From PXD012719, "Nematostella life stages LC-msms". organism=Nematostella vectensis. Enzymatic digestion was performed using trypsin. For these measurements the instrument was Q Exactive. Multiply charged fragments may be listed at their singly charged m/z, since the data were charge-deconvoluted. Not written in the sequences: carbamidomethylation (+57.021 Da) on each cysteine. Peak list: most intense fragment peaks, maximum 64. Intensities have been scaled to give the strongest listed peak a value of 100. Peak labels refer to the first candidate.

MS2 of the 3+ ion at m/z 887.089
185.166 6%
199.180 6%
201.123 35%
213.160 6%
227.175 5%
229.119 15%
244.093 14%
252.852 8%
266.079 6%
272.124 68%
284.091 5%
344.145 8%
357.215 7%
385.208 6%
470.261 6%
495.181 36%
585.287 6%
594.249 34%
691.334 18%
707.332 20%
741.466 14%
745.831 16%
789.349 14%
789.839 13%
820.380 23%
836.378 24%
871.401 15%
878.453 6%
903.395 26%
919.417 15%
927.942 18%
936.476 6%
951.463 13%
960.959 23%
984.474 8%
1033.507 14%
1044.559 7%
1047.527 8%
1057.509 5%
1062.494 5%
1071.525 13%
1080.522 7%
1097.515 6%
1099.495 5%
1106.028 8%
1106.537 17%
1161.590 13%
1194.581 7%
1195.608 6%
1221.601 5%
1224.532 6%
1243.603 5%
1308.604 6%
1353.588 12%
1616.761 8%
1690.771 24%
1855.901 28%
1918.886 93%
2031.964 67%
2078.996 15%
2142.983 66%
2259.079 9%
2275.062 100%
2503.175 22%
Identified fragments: 495.18 is y3, 594.25 is y4, 707.33 is y5, 836.38 is y6, 1353.59 is y10, 745.83 is y11++, 789.35 is y12++, 1690.77 is y13, 903.40 is y14++, 1918.89 is y15, 2031.96 is y16, 1080.52 is y17++, 2275.06 is y18, 1194.58 is y19++, 2503.18 is y20, 272.12 is b3, 385.21 is b4, 1033.51 is b18++, 919.42 is y7-CH4SO, 871.40 is y14-CH4SO++, 2142.98 is y17-NH3, 1071.53 is y17-H2O++, 357.22 is a4, 185.17 is internal LV-CO, 199.18 is internal LL-CO, 201.12 is internal LS, 213.16 is internal LV, 227.18 is internal LL, 229.12 is internal DL, 244.09 is internal DQ, 344.15 is internal DLD, 470.26 is internal LDQL
Likeliest peptide: GVDLDQLLDLSHEQLM(+15.99)ELVCCR
Estimated confidence: very strong
PTMs: oxidation on M16 | Molecular formula: C110H183N31O39S3 | Bonds covered: 15 of 21 | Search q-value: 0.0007 | From protein: 40S ribosomal protein S15 (NEMVEDRAFT_v1g181408, A7RS93) | Residues: 23-44 | Protein's organism: Nematostella vectensis | Neutral mass: 2658.245 Da